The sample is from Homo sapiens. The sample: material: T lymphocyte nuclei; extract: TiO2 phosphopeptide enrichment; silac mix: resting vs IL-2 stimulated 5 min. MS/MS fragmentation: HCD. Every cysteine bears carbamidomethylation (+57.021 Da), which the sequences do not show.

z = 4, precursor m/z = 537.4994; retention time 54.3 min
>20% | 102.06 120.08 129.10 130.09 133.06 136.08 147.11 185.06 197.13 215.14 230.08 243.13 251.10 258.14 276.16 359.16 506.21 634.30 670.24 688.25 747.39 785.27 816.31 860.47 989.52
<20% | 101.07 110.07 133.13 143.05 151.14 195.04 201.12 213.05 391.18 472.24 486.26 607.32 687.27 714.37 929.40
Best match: DNEDRGDDQLELIKDDEK, probability 99%
Modifications: none | Share of listed intensity explained: 70% | Protein's organism: Homo sapiens | Observed mass: 2145.968 Da | Residues whose order the peaks leave open: D1-N2, E3-G6, D7-L10
Labelled peaks:
147.11	y1
276.16	y2
391.18	y3
506.21	y4
634.30	y5
747.39	y6
860.47	y7
989.52	y8
230.08	b2
687.27	b6
129.10	y1-H2O
130.09	y1-NH3
258.14	y2-H2O
486.26	y8-H2O 2+
607.32	y10-NH3 2+
213.05	b2-NH3
670.24	b6-NH3
785.27	b7-NH3
215.14	LE-CO internal
243.13	LE internal
359.16	KDD internal
472.24	IKDD internal
101.07	immonium Q
102.06	immonium E